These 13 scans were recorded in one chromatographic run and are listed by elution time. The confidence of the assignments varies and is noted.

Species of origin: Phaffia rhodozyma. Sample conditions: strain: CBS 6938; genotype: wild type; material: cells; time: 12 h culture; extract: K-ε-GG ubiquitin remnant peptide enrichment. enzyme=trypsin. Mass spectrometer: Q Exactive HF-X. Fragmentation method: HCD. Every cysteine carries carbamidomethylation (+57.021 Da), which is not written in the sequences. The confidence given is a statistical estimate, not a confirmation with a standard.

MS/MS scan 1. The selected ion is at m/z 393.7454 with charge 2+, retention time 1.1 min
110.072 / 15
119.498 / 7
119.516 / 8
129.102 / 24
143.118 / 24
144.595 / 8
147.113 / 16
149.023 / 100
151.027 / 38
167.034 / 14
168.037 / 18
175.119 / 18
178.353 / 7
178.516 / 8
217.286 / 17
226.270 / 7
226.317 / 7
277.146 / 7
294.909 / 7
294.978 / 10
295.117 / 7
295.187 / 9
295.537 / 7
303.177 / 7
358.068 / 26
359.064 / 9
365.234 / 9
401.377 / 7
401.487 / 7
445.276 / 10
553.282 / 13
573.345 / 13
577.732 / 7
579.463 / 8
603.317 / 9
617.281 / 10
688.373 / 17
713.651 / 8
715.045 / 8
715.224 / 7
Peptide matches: unknown

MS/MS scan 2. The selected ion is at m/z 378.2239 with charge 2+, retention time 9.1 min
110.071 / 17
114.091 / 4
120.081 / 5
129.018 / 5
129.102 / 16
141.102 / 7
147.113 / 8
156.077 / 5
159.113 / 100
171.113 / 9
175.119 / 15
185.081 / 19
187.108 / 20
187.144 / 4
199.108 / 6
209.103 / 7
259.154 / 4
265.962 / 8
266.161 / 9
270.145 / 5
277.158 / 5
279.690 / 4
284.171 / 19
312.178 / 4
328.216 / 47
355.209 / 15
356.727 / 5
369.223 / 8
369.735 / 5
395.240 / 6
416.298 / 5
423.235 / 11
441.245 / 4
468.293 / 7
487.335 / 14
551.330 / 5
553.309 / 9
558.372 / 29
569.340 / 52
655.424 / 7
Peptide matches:
1) LSSVPPR (confidence 65%)
Identified fragments:
110.071 / 17 none
114.091 / 4 none
120.081 / 5 none
129.018 / 5 none
129.102 / 16 none
141.102 / 7 none
147.113 / 8 none
156.077 / 5 none
159.113 / 100 none
171.113 / 9 none
175.119 / 15 y1
185.081 / 19 none
187.108 / 20 none
187.144 / 4 none
199.108 / 6 none
209.103 / 7 none
259.154 / 4 none
265.962 / 8 none
266.161 / 9 none
270.145 / 5 b3-H2O
277.158 / 5 none
279.690 / 4 none
284.171 / 19 none
312.178 / 4 none
328.216 / 47 none
355.209 / 15 none
356.727 / 5 none
369.223 / 8 y3
369.735 / 5 none
395.240 / 6 none
416.298 / 5 none
423.235 / 11 none
441.245 / 4 none
468.293 / 7 y4
487.335 / 14 none
551.330 / 5 none
553.309 / 9 none
558.372 / 29 none
569.340 / 52 none
655.424 / 7 none
Likely also present: TPAALKR [z=2] - b2 (199.108); y3 (416.298); y4 (487.335); y5 (558.372); y6 (655.424)

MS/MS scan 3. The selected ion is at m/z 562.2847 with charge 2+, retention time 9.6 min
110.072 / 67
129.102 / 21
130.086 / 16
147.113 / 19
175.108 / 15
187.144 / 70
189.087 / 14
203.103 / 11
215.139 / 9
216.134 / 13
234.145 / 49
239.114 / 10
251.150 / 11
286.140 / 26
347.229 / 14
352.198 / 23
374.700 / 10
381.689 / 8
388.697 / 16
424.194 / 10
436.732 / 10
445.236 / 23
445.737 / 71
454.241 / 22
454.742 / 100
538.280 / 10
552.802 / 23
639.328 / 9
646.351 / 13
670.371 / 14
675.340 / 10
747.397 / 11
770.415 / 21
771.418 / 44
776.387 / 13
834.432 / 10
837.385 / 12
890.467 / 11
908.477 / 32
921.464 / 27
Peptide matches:
1) TTSSTSSTPVR (confidence 85%)
Identified fragments:
110.072 / 67 none
129.102 / 21 none
130.086 / 16 none
147.113 / 19 none
175.108 / 15 a2
187.144 / 70 none
189.087 / 14 none
203.103 / 11 b2
215.139 / 9 none
216.134 / 13 none
234.145 / 49 none
239.114 / 10 none
251.150 / 11 none
286.140 / 26 none
347.229 / 14 none
352.198 / 23 none
374.700 / 10 none
381.689 / 8 none
388.697 / 16 none
424.194 / 10 none
436.732 / 10 none
445.236 / 23 none
445.737 / 71 none
454.241 / 22 none
454.742 / 100 none
538.280 / 10 none
552.802 / 23 none
639.328 / 9 none
646.351 / 13 y6
670.371 / 14 none
675.340 / 10 none
747.397 / 11 y7
770.415 / 21 none
771.418 / 44 none
776.387 / 13 none
834.432 / 10 y8
837.385 / 12 none
890.467 / 11 none
908.477 / 32 none
921.464 / 27 y9

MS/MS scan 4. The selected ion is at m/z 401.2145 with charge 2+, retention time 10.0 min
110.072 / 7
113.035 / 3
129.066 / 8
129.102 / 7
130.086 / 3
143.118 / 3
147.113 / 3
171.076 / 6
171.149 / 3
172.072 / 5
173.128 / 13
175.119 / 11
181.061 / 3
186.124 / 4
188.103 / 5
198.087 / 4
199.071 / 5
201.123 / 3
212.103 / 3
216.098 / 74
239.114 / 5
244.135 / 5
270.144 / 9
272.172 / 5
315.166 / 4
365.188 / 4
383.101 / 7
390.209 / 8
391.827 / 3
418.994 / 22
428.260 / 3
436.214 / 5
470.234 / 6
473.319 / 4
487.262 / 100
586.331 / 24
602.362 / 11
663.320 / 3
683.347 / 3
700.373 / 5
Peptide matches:
1) TNVPNTR (confidence 80%)
Identified fragments:
110.072 / 7 none
113.035 / 3 none
129.066 / 8 none
129.102 / 7 none
130.086 / 3 none
143.118 / 3 none
147.113 / 3 none
171.076 / 6 none
171.149 / 3 none
172.072 / 5 none
173.128 / 13 none
175.119 / 11 y1
181.061 / 3 none
186.124 / 4 none
188.103 / 5 a2
198.087 / 4 b2-H2O
199.071 / 5 b2-NH3
201.123 / 3 none
212.103 / 3 int. PN
216.098 / 74 b2
239.114 / 5 none
244.135 / 5 y4++
270.144 / 9 none
272.172 / 5 none
315.166 / 4 b3
365.188 / 4 none
383.101 / 7 none
390.209 / 8 y3
391.827 / 3 none
418.994 / 22 none
428.260 / 3 none
436.214 / 5 none
470.234 / 6 y4-NH3
473.319 / 4 none
487.262 / 100 y4
586.331 / 24 y5
602.362 / 11 none
663.320 / 3 none
683.347 / 3 y6-NH3
700.373 / 5 y6

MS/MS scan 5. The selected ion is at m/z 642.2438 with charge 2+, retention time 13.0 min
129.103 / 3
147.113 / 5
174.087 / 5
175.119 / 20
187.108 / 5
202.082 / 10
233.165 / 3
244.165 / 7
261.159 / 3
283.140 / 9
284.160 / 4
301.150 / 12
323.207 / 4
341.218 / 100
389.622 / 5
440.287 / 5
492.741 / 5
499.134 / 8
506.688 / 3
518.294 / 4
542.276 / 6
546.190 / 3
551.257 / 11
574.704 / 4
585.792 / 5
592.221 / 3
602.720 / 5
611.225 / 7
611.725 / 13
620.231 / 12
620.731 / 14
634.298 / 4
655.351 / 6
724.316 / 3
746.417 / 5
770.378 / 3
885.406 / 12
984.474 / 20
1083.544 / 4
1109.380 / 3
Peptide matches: unidentified

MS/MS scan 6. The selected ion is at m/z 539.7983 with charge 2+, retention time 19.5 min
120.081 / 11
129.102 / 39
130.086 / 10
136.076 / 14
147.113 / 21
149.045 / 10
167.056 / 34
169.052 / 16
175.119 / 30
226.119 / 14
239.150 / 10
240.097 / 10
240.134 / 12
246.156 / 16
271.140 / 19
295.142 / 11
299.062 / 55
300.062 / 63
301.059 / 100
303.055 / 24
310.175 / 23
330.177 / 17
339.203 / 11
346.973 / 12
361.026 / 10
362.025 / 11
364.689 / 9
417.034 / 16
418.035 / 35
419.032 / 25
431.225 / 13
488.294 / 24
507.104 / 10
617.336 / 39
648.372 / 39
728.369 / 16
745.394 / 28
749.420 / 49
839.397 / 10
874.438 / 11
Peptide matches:
1) SK[GG]TPQIYK (confidence 75%)
Identified fragments:
120.081 / 11 none
129.102 / 39 y1-H2O
130.086 / 10 y1-NH3
136.076 / 14 imm(Y)
147.113 / 21 y1
149.045 / 10 none
167.056 / 34 none
169.052 / 16 none
175.119 / 30 none
226.119 / 14 none
239.150 / 10 none
240.097 / 10 none
240.134 / 12 none
246.156 / 16 none
271.140 / 19 none
295.142 / 11 none
299.062 / 55 none
300.062 / 63 none
301.059 / 100 none
303.055 / 24 none
310.175 / 23 y2
330.177 / 17 b2
339.203 / 11 int. PQI
346.973 / 12 none
361.026 / 10 none
362.025 / 11 none
364.689 / 9 none
417.034 / 16 none
418.035 / 35 none
419.032 / 25 none
431.225 / 13 b3
488.294 / 24 none
507.104 / 10 none
617.336 / 39 none
648.372 / 39 y5
728.369 / 16 none
745.394 / 28 none
749.420 / 49 y6
839.397 / 10 none
874.438 / 11 none

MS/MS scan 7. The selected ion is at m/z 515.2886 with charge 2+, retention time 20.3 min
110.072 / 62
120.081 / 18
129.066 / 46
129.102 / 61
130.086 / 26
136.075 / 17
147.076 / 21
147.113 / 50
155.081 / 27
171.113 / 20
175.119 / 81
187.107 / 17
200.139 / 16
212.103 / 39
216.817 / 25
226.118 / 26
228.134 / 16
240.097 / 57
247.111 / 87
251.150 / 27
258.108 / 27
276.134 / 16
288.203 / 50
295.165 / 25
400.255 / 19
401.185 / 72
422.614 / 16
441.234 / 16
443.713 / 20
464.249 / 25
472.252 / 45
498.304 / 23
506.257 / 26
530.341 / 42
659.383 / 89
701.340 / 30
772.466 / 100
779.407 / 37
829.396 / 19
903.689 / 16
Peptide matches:
1) EQIEK[GG]LR (confidence 95%)
Identified fragments:
110.072 / 62 none
120.081 / 18 none
129.066 / 46 none
129.102 / 61 none
130.086 / 26 none
136.075 / 17 none
147.076 / 21 none
147.113 / 50 none
155.081 / 27 none
171.113 / 20 none
175.119 / 81 y1
187.107 / 17 none
200.139 / 16 none
212.103 / 39 none
216.817 / 25 none
226.118 / 26 none
228.134 / 16 none
240.097 / 57 b2-H2O
247.111 / 87 none
251.150 / 27 none
258.108 / 27 b2
276.134 / 16 none
288.203 / 50 y2
295.165 / 25 none
400.255 / 19 none
401.185 / 72 none
422.614 / 16 none
441.234 / 16 none
443.713 / 20 none
464.249 / 25 none
472.252 / 45 none
498.304 / 23 none
506.257 / 26 none
530.341 / 42 y3
659.383 / 89 y4
701.340 / 30 none
772.466 / 100 y5
779.407 / 37 none
829.396 / 19 none
903.689 / 16 none

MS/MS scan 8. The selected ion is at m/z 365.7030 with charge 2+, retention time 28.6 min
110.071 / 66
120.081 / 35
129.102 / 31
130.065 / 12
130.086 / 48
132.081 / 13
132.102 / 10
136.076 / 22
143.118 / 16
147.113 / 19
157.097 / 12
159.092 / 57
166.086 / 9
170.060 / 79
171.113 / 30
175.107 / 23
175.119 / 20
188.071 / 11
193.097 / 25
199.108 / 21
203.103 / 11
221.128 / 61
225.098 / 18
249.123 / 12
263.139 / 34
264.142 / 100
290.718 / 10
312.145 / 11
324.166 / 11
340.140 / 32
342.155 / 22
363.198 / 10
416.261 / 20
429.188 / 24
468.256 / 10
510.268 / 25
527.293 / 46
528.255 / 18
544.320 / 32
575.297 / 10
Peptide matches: unidentified

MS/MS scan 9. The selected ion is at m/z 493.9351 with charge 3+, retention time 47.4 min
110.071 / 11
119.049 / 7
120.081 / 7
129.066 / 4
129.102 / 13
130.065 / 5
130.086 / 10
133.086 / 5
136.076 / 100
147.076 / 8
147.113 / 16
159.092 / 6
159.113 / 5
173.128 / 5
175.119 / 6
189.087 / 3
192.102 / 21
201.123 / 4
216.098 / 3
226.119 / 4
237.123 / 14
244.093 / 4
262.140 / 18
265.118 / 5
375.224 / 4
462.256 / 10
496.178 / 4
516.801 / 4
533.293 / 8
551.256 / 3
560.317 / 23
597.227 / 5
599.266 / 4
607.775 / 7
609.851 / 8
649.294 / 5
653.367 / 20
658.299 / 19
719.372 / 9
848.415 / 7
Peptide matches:
1) SSSVSINRPTYLR (confidence 90%)
Identified fragments:
110.071 / 11 none
119.049 / 7 none
120.081 / 7 none
129.066 / 4 none
129.102 / 13 none
130.065 / 5 none
130.086 / 10 none
133.086 / 5 none
136.076 / 100 imm(Y)
147.076 / 8 a2
147.113 / 16 none
159.092 / 6 none
159.113 / 5 none
173.128 / 5 int. SI-CO
175.119 / 6 y1
189.087 / 3 none
192.102 / 21 none
201.123 / 4 int. SI
216.098 / 3 none
226.119 / 4 none
237.123 / 14 int. TY-CO
244.093 / 4 b3-H2O
262.140 / 18 none
265.118 / 5 int. TY
375.224 / 4 none
462.256 / 10 none
496.178 / 4 none
516.801 / 4 y8++
533.293 / 8 none
551.256 / 3 none
560.317 / 23 y9++
597.227 / 5 none
599.266 / 4 none
607.775 / 7 none
609.851 / 8 y10++
649.294 / 5 none
653.367 / 20 y11++
658.299 / 19 b7-NH3
719.372 / 9 none
848.415 / 7 none

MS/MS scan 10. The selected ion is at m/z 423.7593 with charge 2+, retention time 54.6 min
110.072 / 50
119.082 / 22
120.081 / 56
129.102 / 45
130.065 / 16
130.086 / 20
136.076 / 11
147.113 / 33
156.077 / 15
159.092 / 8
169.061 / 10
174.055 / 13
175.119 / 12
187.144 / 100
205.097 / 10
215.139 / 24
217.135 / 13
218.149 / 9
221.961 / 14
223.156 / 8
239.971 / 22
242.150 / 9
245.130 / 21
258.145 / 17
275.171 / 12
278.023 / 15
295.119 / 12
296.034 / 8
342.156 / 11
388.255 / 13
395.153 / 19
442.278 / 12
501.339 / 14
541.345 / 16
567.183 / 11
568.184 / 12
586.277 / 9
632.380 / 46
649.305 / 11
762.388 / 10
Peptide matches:
1) TLMLIQK (confidence 95%)
Identified fragments:
110.072 / 50 none
119.082 / 22 none
120.081 / 56 none
129.102 / 45 y1-H2O
130.065 / 16 none
130.086 / 20 y1-NH3
136.076 / 11 none
147.113 / 33 y1
156.077 / 15 none
159.092 / 8 none
169.061 / 10 none
174.055 / 13 none
175.119 / 12 none
187.144 / 100 a2
205.097 / 10 none
215.139 / 24 b2
217.135 / 13 none
218.149 / 9 none
221.961 / 14 none
223.156 / 8 none
239.971 / 22 none
242.150 / 9 none
245.130 / 21 none
258.145 / 17 y2-NH3
275.171 / 12 y2
278.023 / 15 none
295.119 / 12 none
296.034 / 8 none
342.156 / 11 none
388.255 / 13 y3
395.153 / 19 none
442.278 / 12 none
501.339 / 14 y4
541.345 / 16 none
567.183 / 11 none
568.184 / 12 none
586.277 / 9 none
632.380 / 46 y5
649.305 / 11 none
762.388 / 10 none

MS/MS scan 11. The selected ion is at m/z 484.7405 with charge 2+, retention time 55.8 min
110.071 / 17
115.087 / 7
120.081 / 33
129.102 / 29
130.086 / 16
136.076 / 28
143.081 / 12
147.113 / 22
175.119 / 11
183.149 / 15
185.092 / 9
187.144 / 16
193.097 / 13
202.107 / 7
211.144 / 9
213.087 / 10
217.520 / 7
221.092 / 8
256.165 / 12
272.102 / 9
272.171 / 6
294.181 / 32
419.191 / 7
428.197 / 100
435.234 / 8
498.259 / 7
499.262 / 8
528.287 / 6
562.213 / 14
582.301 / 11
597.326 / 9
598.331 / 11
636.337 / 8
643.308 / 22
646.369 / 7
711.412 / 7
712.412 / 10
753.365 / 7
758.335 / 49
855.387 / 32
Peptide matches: unassigned

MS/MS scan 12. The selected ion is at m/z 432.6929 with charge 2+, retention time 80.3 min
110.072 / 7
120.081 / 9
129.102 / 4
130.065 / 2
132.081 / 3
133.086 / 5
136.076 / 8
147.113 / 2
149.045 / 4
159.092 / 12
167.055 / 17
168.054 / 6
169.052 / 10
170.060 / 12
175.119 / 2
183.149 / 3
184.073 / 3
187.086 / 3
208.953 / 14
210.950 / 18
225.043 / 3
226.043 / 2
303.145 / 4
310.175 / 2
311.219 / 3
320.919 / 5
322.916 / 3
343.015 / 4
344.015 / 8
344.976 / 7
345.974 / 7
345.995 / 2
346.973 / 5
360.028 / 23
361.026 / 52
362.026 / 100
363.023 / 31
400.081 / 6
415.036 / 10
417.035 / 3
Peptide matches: unidentified

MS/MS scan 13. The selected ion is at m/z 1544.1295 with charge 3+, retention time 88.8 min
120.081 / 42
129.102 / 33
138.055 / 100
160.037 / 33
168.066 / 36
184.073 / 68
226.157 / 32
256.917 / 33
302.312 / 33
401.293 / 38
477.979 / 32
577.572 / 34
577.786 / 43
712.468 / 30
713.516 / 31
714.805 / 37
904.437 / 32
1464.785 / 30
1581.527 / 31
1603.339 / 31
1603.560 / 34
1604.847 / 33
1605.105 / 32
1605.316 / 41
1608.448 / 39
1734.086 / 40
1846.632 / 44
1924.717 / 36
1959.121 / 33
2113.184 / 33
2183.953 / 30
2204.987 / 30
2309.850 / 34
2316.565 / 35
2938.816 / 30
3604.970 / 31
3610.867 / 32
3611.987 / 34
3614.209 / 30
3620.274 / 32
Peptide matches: unidentified